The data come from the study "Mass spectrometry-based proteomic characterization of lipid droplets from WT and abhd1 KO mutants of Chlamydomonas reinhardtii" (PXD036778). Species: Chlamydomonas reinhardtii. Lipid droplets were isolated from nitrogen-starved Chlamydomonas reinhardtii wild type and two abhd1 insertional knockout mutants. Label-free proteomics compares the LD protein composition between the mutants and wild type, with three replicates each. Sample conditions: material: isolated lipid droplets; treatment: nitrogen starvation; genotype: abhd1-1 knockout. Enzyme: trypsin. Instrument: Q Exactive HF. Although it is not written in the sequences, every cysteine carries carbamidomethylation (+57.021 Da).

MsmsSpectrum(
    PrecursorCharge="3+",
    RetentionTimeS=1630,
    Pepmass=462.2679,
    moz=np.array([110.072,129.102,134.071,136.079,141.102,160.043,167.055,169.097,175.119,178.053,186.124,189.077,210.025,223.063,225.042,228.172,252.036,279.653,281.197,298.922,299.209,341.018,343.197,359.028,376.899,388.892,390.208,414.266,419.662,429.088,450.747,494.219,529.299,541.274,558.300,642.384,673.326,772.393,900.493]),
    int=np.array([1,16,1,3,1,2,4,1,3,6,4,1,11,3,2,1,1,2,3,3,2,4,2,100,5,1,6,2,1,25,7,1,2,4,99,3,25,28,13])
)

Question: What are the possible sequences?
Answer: GKLSVKVDPASQR
Probability: 0.99

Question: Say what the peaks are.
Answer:
* 175.119 = y1 +R
* 390.208 = y3 +SQ
* 558.300 = y5 +PA
* 279.653 = y5^2
* 673.326 = y6 +D
* 772.393 = y7 +V
* 900.493 = y8 +K
* 450.747 = y8^2
* 186.124 = b2 +GK
* 299.209 = b3 +L
* 541.274 = y5-NH3
* 169.097 = b2-NH3
* 281.197 = b3-H2O
* 141.102 = b3-H2O^2
* 228.172 = VK internal
* 343.197 = KVD internal

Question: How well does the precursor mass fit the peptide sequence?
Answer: Theory gives m/z 462.2684; the error is then -1.1 ppm.